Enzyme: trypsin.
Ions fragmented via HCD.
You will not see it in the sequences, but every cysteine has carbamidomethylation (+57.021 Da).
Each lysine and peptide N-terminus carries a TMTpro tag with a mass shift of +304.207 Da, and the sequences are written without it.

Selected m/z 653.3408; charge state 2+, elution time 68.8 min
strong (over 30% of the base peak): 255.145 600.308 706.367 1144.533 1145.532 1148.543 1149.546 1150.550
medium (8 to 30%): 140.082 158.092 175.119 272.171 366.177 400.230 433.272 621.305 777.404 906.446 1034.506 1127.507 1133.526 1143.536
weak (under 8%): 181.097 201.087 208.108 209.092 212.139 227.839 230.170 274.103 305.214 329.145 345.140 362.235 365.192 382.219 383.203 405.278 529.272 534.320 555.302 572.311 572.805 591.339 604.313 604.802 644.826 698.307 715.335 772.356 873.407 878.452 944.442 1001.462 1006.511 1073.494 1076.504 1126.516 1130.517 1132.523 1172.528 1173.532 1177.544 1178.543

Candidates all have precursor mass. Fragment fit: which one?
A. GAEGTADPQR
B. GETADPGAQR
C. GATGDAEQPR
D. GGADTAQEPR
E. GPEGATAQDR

Candidate C, GATGDAEQPR.

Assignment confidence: 99%
Marked peaks: 158.092 [y1-NH3], 175.119 [y1], 201.087 [internal AE], 255.145 [y2-NH3], 272.171 [y2], 274.103 [internal TGD], 305.214 [whole tag], 329.145 [internal AEQ], 345.140 [internal ATGD], 362.235 [b1], 382.219 [y3-H2O], 383.203 [y3-NH3], 400.230 [y3], 405.278 [a2], 433.272 [b2], 529.272 [y4], 534.320 [b3], 591.339 [b4], 600.308 [y5], 644.826 [precursor-NH3 2+], 698.307 [y6-NH3], 706.367 [b5], 715.335 [y6], 772.356 [y7], 777.404 [b6], 873.407 [y8], 878.452 [a7], 906.446 [b7], 944.442 [y9], 1006.511 [a8], 1034.506 [b8]